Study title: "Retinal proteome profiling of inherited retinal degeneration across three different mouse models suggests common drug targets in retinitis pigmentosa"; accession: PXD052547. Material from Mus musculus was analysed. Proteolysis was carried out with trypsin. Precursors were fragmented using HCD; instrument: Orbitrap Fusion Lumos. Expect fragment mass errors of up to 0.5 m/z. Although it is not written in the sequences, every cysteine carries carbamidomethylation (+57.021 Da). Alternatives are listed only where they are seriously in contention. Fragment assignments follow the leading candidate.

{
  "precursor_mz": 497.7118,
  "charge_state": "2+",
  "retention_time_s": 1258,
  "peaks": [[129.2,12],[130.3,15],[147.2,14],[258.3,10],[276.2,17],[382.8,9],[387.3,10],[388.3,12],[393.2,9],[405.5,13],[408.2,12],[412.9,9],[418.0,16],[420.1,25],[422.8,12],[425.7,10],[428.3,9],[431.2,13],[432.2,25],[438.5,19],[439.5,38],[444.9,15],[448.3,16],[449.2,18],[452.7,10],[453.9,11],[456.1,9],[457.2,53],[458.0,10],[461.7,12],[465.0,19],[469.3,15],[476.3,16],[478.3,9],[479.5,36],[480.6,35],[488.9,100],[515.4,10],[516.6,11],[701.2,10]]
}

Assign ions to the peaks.
147.2 = y1 +K, 276.2 = y2 +E, 129.2 = y1-H2O, 387.3 = y3-H2O, 388.3 = y3-NH3, 258.3 = y2-H2O or y4-H2O++, 488.9 = precursor-H2O++

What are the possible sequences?
#1 QADM[Oxidation]QEEK (prob. 98%)

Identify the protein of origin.
Puromycin-sensitive aminopeptidase (Npepps, Q11011), residues 770 to 777.

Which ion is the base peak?
The identity of the m/z 488.9 peak is precursor-H2O++: the whole peptide after loss of water.

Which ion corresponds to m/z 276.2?
It is y2 at m/z 276.2: the last 2 residues (EK), charge 1+.